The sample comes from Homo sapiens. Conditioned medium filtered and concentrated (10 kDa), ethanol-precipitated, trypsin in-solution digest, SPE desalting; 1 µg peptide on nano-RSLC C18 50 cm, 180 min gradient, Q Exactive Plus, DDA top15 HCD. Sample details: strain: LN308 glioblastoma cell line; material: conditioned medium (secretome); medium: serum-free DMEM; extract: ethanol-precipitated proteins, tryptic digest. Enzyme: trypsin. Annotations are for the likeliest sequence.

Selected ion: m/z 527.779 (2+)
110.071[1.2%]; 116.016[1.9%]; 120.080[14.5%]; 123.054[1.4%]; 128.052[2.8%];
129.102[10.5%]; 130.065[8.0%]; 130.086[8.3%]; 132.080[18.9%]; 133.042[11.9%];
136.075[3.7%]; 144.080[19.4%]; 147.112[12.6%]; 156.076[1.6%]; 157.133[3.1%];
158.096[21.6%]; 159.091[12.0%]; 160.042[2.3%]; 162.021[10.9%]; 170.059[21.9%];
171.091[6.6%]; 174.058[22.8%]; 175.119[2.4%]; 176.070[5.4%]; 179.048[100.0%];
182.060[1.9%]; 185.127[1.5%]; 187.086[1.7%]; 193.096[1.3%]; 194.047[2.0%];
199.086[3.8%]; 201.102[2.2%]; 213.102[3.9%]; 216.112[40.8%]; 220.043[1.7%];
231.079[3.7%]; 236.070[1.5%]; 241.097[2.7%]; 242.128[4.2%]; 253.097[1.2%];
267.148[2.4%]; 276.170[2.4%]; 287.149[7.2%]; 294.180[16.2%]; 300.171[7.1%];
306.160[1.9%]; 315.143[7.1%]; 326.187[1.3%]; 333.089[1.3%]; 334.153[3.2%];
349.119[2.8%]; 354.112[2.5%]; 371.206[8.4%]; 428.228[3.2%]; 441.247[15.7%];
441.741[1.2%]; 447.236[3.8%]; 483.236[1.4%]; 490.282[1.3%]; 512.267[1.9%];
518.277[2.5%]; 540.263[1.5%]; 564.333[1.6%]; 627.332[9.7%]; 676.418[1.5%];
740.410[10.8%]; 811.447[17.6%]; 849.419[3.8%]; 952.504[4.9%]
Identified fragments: Imm-F (120.080), y1-18 (129.102), y1-17 (130.086), y1 (147.112), Imm-W (159.091), a1 (216.112), y2-18 (276.170), a2 (287.149), y2 (294.180), b2 (315.143), ALW internal (371.206), b3 (428.228), y3 (441.247), LWF internal (447.236), ALWF internal (518.277), y4 (627.332), y5 (740.410), y6 (811.447)
Peptide: (cam)-WALWFFK - very likely, 90%
PTMs: carbamidomethylation on the N-terminus
Explained intensity: 37%